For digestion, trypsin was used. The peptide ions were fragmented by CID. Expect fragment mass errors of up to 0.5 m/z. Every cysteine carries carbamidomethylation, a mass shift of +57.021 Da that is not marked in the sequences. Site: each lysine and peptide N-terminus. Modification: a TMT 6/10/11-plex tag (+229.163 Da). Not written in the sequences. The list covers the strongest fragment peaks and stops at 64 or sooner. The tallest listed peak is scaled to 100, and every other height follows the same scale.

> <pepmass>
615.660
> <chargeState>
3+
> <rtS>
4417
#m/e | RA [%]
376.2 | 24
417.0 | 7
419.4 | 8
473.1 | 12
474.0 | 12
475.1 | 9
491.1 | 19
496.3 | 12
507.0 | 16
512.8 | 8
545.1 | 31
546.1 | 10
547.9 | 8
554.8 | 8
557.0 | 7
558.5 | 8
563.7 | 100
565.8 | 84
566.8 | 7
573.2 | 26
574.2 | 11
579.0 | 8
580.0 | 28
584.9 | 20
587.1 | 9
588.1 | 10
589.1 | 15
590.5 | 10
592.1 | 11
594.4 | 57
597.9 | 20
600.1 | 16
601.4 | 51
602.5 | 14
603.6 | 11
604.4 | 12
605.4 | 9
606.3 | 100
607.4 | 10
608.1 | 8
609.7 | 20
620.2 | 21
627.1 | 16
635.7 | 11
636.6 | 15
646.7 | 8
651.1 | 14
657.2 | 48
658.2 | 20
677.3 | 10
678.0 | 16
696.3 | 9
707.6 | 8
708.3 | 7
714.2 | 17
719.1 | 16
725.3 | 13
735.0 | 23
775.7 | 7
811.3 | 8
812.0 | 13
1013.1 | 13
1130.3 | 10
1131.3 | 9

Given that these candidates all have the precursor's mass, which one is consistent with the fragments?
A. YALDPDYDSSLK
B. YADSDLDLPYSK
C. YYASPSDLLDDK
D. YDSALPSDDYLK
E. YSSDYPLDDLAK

C
How many b and y ions does each candidate match? 1 for A, 3 for B, 13 for C, 2 for D and 2 for E.

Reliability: very high, 99%
Peak labels:
- 376.2: y(1)
- 491.1: y(2)
- 507.0: b(7)++
- 554.8: b(8)-H2O++
- 563.7: b(8)++
- 588.1: y(3)-H2O
- 606.3: y(3)
- 607.4: y(3) isotope
- 620.2: b(9)++
- 627.1: b(3)
- 678.0: b(10)++
- 714.2: b(4)
- 811.3: b(5)